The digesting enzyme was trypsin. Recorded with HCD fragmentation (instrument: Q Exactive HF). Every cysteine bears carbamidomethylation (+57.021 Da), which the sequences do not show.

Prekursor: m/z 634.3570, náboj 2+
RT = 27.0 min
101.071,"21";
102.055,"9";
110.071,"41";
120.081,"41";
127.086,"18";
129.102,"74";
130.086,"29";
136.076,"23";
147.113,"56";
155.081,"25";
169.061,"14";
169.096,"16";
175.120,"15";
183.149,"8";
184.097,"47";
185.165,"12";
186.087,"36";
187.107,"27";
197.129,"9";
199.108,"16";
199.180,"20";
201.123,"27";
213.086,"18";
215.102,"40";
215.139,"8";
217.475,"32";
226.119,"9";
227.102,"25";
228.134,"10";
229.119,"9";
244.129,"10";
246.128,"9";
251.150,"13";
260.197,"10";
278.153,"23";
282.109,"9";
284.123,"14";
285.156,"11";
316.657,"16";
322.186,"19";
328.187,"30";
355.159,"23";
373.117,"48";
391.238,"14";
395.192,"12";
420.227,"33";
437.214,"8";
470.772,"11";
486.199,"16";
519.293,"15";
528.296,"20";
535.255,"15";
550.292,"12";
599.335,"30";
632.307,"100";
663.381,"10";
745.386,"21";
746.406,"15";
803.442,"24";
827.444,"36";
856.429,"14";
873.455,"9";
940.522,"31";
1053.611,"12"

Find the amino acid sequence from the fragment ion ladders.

For the precursor at m/z 634.3570 in charge state 2+, the neutral mass is 1266.699 Da.

From a start of water plus a proton (19.018), the y ions read from the C-terminal end:
y1 147.113: +128.095 = K
y2 278.153: +131.040 = M
y3 391.238: +113.085 = L/I
y4 528.296: +137.058 = H
y5 599.335: +71.039 = A
y(n) 827.444: +228.109 = a gap that may be D + L/I, or E + V, or M + P (this step gives no order)
y(n) 940.522: +113.078 = L/I
y(n) 1053.611: +113.089 = L/I
Spacing between the final y ion and MH+: 214.10 = a gap that may be D + V (this step gives no order)

b ions: N-terminus first, starting mass one proton (1.007):
b2 215.102: +214.095 = a gap that may be D + V (this step gives no order)
b3 328.187: +113.085 = L/I

These singly charged ions give only part of the sequence: [214.095 Da]LL[228.109 Da]AHLMK. L = Leu or Ile.

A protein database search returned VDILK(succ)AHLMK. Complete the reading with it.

VD weighs 214.095, for the gap of 214.095.
K(succ) weighs 228.111, for the gap of 228.109.
The whole peptide comes to 1266.701 Da, against 1266.699 measured.

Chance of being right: 0.99
Peak identities:
129.10 → y_1-H2O
147.11 → y_1
110.07 → Imm-H
215.10 → b_2
827.44 → y_6
940.52 → y_7
328.19 → b_3
599.34 → y_5
130.09 → y_1-NH3
187.11 → a_2
278.15 → y_2
528.30 → y_4
322.19 → int(AHL)
391.24 → y_3
1053.61 → y_8
470.77 → y_7(2+)
437.21 → int(K(succ)AH)
Looks chimeric with: ANVKGYLGPEQLPDCLK, charge 3, m/z 634.66; its peaks: b_2 186.09, y_2 260.20, b_3 285.16, y_3 420.23, y_4 535.26, y_5 632.31, y_6 745.39, b_8 803.44, y_7 873.46